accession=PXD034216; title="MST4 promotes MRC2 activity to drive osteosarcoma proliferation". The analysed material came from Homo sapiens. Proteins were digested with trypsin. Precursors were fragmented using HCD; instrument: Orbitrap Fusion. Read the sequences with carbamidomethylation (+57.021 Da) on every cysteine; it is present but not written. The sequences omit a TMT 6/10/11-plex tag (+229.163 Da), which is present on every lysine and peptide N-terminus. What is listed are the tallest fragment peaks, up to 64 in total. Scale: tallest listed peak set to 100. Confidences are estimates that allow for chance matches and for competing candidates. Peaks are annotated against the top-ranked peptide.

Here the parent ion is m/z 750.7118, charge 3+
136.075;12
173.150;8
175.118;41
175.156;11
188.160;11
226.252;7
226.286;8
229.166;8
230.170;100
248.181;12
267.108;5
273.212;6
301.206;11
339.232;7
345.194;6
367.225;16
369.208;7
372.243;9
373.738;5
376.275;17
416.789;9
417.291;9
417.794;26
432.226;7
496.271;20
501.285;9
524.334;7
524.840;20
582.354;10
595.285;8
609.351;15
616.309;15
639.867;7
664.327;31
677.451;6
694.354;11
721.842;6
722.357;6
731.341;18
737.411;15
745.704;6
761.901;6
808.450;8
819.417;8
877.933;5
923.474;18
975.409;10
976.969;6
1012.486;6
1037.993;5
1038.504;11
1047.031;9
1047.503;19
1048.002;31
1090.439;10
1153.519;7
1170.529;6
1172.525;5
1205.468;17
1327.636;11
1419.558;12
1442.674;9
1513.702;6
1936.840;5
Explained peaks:
175.12  y1
373.74  y4^2
1327.64  y8
664.33  y8^2
1442.67  y9
721.84  y9^2
1513.70  y10
877.93  y12^2
367.23  b1
496.27  b2
609.35  b3
737.41  b4
369.21  b4^2
808.45  b5
923.47  b6
1038.50  b13^2
339.23  a1
136.08  Y immonium
230.17  tag ion
Best candidate: HELQAN[Deamidated]CYEEVKDR, high, 99%
Theoretical neutral mass: 2249.1152 Da
Mass error: -0.7 ppm
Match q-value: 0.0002
Protein match: Cofilin-1 (CFL1, P23528)
Position in protein: 133-146
Organism: Homo sapiens
Precursor neutral mass: 2249.114 Da
Order not fixed by the main ion series: C7-E10, V11-D13